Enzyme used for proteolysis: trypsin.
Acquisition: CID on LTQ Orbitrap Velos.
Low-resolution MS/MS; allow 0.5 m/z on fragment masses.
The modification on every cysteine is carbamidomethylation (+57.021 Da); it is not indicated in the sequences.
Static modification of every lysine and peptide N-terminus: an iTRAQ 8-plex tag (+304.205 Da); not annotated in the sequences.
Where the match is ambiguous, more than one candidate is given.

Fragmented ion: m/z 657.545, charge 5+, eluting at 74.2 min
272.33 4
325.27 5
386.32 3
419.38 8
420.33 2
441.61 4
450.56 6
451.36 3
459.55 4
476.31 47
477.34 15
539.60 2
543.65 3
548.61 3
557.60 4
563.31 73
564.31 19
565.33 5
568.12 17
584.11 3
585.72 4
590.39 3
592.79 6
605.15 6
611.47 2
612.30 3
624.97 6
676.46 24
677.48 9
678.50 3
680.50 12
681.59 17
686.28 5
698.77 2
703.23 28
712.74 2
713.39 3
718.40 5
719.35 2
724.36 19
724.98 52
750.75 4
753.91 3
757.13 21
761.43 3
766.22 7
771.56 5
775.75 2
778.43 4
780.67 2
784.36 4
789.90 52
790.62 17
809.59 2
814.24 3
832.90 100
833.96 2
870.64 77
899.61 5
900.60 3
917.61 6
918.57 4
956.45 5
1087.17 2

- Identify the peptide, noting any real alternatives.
  LYVELHRGEEPGQDQDPVQLLSGFPR [0.99]

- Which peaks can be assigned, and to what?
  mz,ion
832.90,b19 3+
563.31,y5
789.90,b18 3+
476.31,y4
676.46,y6
757.13,b17 3+ or b10-H2O 2+
564.31,y5 13C
477.34,y4 13C
680.50,b3
677.48,y6 13C
419.38,y3
917.61,y8
899.61,y8-H2O
771.56,y7-H2O
272.33,y2
918.57,y8 13C
809.59,b4
420.33,y3 13C

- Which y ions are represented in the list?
  y2, y3, y4, y5, y6 and y8.

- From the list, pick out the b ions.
  b3, b4, b18 and b19.